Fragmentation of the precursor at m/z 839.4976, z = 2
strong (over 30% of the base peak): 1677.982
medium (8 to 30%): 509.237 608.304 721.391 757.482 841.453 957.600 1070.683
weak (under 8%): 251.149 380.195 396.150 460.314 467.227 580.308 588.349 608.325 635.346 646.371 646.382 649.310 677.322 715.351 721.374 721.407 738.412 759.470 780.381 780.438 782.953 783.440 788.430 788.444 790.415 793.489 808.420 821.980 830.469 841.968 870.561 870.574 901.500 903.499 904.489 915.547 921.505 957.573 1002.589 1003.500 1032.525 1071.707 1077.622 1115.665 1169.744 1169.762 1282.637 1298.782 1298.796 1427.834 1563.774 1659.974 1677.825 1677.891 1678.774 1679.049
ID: IHEEVLSLPISSIIK (almost certain)
Molecular formula: C77H132N18O23
Monoisotopic mass: 1676.9713 Da
Precursor mass error: +5.6 ppm
Matched intensity: 69%
Cleavages seen: 9 of 14
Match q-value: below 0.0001
Source protein: DegT/DnrJ/EryC1/StrS family aminotransferase (D1632_03530, A0A3M7LEC1)
Position in protein: 338-352
Precursor neutral mass: 1676.981 Da
Residues the ladder does not order: P9-S11, S12-K15
Matched peaks: b2 = 251.149, b3 = 380.195, internal-HEE = 396.150, y4 = 460.314, b4 = 509.237, a5 = 580.308, b5 = 608.304, b6 = 721.391, y7 = 757.482, y14(2+) = 782.953, b7-18 = 790.415, b7 = 808.420, y8 = 870.561, b8-18 = 903.499, b8 = 921.505, y9 = 957.600, y10 = 1070.683, y11 = 1169.744, y12 = 1298.796, y13 = 1427.834, p = 1677.982

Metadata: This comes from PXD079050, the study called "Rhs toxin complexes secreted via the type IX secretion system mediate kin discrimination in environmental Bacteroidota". Species of origin: Chryseobacterium nematophagum. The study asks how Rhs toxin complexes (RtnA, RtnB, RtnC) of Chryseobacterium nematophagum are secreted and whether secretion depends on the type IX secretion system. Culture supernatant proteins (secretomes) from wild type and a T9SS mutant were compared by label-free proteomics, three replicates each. Conditions of this sample: material: culture supernatant (secreted proteins); time: overnight culture; extract: TCA precipitation. Proteins were proteolysed with trypsin. The instrument used was timsTOF HT.